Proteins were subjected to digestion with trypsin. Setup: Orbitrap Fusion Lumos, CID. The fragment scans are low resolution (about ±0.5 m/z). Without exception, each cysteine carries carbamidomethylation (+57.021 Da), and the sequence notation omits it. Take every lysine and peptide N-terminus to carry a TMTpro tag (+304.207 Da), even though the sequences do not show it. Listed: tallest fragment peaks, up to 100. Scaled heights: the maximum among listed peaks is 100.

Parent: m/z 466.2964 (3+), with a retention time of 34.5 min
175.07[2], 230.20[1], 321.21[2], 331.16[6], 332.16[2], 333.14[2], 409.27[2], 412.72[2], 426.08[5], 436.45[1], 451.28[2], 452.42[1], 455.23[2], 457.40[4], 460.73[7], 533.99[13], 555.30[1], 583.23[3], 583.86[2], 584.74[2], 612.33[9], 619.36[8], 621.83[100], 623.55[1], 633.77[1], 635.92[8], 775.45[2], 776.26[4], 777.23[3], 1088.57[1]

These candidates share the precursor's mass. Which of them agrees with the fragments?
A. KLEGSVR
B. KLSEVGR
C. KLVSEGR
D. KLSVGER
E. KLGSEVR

B. Matching the b and y ions to the spectrum gives 4 for A, 8 for B, 5 for C, 6 for D and 4 for E.

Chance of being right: 95%
Peak identities: 331.16 (y(3)); 426.08 (b(2) 2+); 533.99 (b(4) 2+); 583.23 (b(5) 2+); 612.33 (b(6) 2+)